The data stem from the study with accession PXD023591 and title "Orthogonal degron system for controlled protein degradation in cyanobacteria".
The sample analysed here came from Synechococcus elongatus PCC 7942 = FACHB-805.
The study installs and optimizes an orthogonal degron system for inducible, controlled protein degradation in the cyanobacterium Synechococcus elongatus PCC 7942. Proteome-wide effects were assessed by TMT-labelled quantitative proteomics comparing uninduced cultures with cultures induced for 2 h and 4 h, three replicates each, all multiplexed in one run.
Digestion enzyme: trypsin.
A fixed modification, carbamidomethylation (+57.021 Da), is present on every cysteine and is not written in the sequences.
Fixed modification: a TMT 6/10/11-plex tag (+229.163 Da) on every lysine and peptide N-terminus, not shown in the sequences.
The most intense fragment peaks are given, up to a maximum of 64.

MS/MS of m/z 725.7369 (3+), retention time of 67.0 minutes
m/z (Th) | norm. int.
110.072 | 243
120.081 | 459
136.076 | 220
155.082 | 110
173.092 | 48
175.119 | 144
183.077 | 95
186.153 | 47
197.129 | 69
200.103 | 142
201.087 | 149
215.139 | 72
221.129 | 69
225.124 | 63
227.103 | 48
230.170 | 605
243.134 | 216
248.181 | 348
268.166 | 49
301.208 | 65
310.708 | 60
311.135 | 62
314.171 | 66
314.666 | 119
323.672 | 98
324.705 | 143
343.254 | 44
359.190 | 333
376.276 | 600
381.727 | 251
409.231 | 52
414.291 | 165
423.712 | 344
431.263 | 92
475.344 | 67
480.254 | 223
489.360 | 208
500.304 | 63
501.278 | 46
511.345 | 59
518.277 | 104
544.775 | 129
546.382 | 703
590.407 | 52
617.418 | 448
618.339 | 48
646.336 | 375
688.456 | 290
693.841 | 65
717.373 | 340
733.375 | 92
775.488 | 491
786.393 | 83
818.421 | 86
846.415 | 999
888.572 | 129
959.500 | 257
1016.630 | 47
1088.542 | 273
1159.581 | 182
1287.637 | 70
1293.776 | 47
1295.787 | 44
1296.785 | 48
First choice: GSGSQAELEAQLSAAGLK
Confidence: 99%
Formula: C87[13C]8H161N23[15N]2O32; Monoisotopic mass: 2174.1949 Da; Precursor error: -2.7 ppm; Backbone bonds with an ion: 14 of 17; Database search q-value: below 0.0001; Organism: Synechococcus elongatus; Neutral mass: 2174.189 Da
Ion assignments: {"y1": 376.276, "y2": 489.360, "y3": 546.382, "y4": 617.418, "y5": 688.456, "y6": 775.488, "y7": 888.572, "y8": 1016.630, "b4": 518.277, "b5": 646.336, "b6": 717.373, "b7": 846.415, "b8": 959.500, "b9": 1088.542, "b10": 1159.581, "b11": 1287.637, "y8-NH3++": 500.304, "a5": 618.339, "a7": 818.421, "int. AE-CO": 173.092, "int. AE-H2O": 183.077, "int. QA": 200.103, "int. AE": 201.087, "int. EL-CO": 215.139, "int. EL-H2O": 225.124, "int. EL": 243.134, "int. AEL": 314.171, "tag ion": 230.170}